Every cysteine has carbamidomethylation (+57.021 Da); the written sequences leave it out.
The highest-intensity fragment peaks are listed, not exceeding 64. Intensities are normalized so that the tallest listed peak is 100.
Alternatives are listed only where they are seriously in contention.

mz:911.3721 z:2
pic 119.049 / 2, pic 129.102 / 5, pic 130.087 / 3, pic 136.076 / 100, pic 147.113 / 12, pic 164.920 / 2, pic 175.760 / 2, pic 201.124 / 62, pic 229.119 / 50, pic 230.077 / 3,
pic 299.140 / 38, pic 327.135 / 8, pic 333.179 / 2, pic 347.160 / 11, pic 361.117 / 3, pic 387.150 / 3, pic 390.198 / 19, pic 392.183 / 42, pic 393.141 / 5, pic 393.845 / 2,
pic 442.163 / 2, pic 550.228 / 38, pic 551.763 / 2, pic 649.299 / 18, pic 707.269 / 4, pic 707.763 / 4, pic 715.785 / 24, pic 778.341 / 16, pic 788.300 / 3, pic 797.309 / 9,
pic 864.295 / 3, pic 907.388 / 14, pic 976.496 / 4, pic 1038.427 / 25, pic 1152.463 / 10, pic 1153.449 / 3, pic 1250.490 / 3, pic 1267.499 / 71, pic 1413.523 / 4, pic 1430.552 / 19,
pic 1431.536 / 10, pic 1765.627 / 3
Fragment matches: 147.113: y1 +K | 333.179: y3 +GE | 390.198: y4 +G | 550.228: y5 +C | 649.299: y6 +V | 778.341: y7 +E | 907.388: y8 +E | 1038.427: y9 +M | 1153.449: y10 +N(+0.98) | 1267.499: y11 +N | 1430.552: y12 +Y | 715.785: y12²⁺ | 797.309: y13²⁺ +Y | 229.119: b2 +DI | 392.183: b3 +Y | 129.102: y1-H2O | 130.087: y1-NH3 | 1413.523: y12-NH3 | 707.269: y12-NH3²⁺ | 788.300: y13-H2O²⁺ | 201.124: a2 | 230.077: internal NN(+0.98) | 299.140: internal YY-CO | 327.135: internal YY | 361.117: internal NN(+0.98)M | 393.141: internal YNN(+0.98) | 136.076: Y immonium
Peptide: DIYYNN(+0.98)MEEVCGGEK, moderate, 65%; or DIYYN(+0.98)NMEEVCGGEK, very weak, 35%
Too few site-determining ions to place the modification firmly.
Neutral mass: 1820.730 Da

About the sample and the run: The sample analysed here came from Homo sapiens. Sample conditions: material: colorectal tissue, microdissected cells (FFPE); clinical group: adenoma. Peptides were produced with trypsin as the protease. Fragmentation used: HCD.